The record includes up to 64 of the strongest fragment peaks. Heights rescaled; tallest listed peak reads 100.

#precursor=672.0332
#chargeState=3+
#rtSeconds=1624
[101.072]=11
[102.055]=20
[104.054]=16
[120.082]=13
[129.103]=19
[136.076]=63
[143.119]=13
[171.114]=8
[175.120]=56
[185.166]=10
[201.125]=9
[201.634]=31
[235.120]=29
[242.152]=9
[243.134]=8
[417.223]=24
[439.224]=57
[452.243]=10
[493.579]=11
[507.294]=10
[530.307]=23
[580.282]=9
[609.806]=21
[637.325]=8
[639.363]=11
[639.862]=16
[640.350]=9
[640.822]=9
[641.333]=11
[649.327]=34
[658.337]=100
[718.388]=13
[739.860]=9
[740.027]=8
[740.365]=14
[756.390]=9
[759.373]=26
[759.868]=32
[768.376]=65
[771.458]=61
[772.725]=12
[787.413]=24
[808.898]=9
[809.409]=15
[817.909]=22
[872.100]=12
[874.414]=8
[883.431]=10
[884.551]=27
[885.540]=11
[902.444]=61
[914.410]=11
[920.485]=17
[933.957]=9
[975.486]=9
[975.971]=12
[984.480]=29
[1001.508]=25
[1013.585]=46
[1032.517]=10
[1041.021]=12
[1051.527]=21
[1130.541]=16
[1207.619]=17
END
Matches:
1. YIRPALGIEVDEQLNQR	99%
Modified residues: none
Theoretical neutral mass: 2013.0643 Da
Precursor mass error: +6.7 ppm
Share of listed intensity explained: 39%
Cleavages seen: 8 of 16
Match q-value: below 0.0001
From protein: 2-alkenal reductase (C3Y92_06095, A0A4P6HJ17)
Location: 277-293
Observed mass: 2013.078 Da
Residues the ladder does not order: Y1-P4, A5-G7, E12-L14, N15-Q16
Peak annotations:
ion	m/z
imm(Y)	136.076
y7	902.444
b7	771.458
y1	175.120
b9	1013.585
y8-NH3	984.480
b8	884.551
y8	1001.508
y6	787.413
y3	417.223
b4	530.307
imm(E)	102.055
b16 2+	920.485
y9	1130.541
y5-NH3	641.333
imm(Q)	101.072
b9 2+	507.294
Probably mixed in: AGLEPHITTMVGYPWETREDARR, 4+, precursor 672.09. Ions: b3 242.152, b7 718.388, b10 1051.527, b12 1207.619

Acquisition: Recorded for this sample: material: cells; genotype: wild type; treatment: electron donor: ethanol; dose: 20 mM; medium: sulfate basal medium with cobalt and vitamin B12; time: mid-exponential phase. The digest was prepared with trypsin. These are HCD spectra acquired on Orbitrap Exploris 480.